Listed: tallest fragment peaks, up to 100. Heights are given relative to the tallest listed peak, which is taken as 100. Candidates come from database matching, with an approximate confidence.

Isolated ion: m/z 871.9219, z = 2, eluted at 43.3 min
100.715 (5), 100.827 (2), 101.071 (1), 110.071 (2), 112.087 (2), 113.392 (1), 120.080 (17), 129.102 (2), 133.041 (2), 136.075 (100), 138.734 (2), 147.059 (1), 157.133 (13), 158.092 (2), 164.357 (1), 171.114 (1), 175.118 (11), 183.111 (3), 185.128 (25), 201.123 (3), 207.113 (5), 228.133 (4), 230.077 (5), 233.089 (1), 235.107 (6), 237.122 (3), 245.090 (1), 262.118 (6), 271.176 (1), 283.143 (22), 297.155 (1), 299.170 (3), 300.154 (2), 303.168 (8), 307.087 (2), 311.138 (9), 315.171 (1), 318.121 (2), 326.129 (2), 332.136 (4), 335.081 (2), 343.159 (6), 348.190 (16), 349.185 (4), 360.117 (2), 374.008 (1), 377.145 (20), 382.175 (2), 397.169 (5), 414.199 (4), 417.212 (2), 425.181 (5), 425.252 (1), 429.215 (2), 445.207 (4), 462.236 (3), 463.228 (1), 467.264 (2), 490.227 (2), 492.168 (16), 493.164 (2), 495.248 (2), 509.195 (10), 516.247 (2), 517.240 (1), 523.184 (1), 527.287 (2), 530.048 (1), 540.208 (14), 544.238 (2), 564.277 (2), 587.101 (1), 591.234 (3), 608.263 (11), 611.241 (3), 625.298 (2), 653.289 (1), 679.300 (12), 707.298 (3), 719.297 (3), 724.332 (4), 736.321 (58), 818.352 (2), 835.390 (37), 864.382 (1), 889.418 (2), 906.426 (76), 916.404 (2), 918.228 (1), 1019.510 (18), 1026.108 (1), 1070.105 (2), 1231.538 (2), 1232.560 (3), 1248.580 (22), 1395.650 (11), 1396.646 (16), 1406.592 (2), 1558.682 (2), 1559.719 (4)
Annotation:
y_1 175.118
y_3 509.195
y_4 608.263
y_5 679.300
y_6 736.321
y_7 835.390
y_8 906.426
y_9 1019.510
y_11 1248.580
y_12 1395.650
b_2 185.128
b_3 348.190
b_6 724.332
y_1-NH3 158.092
y_2-NH3 318.121
y_3-NH3 492.168
y_4-NH3 591.234
y_6-NH3 719.297
y_8-NH3²⁺ 445.207
b_6-NH3 707.298
a_2 157.133
int(AV) 171.114
int(AY-CO) 207.113
int(AVG) 228.133
int(ND) 230.077
int(AY) 235.107
int(FN) 262.118
int(YF-CO) 283.143
int(AVGA) 299.170
int(DIA) 300.154
int(C(pam)C(cam)-CO) 307.087
int(YF) 311.138
int(C(pam)C(cam)) 335.081
int(NDI) 343.159
int(FND) 377.145
int(AYF) 382.175
int(NDIA) 414.199
int(YFN) 425.181
int(FNDI) 490.227
int(YFND) 540.208
immonium R-NH3 112.087
immonium F 120.080
immonium C(cam) 133.041
immonium Y 136.075
y_12 13C 1396.646
ID: LAYFNDIAVGAVC(pam)C(cam)R
Estimated confidence: 90%
Mods: propionamide on C13 and carbamidomethylation on C14
Chemical formula: C76H119N21O22S2
Theoretical neutral mass: 1741.8280 Da
Error: +0.7 ppm
Explained intensity: 84%
Bonds covered: 11 of 14
From protein: N-alpha-acetyltransferase 50 (NAA50, Q9GZZ1)
Protein positions: 48-62
Protein's organism: Homo sapiens
Measured neutral mass: 1741.829 Da
Order taken from the database: L1-A2, N5-D6, C13-C14

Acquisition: This one is from Homo sapiens. Proteins were cut into peptides with trypsin. For these measurements the instrument was LTQ Orbitrap Velos and fragmentation was done by HCD.